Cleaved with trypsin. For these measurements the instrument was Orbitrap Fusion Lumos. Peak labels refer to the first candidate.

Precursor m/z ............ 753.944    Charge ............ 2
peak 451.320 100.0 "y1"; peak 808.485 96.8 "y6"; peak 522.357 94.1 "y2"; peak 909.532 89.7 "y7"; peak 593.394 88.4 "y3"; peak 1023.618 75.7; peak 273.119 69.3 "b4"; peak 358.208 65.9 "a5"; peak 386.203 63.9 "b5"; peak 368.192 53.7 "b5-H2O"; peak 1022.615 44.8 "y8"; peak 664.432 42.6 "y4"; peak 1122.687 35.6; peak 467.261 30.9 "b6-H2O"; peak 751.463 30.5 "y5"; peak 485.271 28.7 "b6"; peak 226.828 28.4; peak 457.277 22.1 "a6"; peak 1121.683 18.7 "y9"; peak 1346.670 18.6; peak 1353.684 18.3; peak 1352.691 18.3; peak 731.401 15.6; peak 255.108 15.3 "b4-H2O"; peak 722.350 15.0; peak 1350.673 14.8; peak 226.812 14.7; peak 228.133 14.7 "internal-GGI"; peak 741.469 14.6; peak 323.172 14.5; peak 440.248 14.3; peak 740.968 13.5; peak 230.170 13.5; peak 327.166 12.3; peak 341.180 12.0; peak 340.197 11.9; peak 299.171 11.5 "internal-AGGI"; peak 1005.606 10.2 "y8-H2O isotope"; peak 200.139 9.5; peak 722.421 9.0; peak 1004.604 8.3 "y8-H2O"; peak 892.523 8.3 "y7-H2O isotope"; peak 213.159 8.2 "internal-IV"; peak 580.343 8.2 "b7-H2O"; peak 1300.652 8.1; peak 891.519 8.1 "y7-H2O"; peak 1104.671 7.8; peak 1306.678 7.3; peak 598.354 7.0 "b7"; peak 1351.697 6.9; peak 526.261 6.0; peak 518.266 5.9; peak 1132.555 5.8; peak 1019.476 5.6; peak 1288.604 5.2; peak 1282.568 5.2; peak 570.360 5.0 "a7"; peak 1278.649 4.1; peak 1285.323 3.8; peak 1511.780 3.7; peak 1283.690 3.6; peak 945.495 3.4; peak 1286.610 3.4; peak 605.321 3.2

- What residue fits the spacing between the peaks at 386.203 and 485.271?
  Here the gap is 99.068, a match for valine (V) with its residue mass of 99.068.

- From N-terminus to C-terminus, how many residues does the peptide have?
  It contains 14 residues.

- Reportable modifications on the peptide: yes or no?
  Yes, it carries a TMTpro tag on K14.

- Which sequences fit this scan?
  SAGGIVLTGSAAAK(tmtpro) (confident)

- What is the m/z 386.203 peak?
  The ion b5 accounts for m/z 386.203: the first 5 residues (SAGGI), charge 1+.

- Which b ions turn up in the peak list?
  b4, b5, b6 and b7.

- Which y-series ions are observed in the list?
  y1, y2, y3, y4, y5, y6, y7, y8 and y9.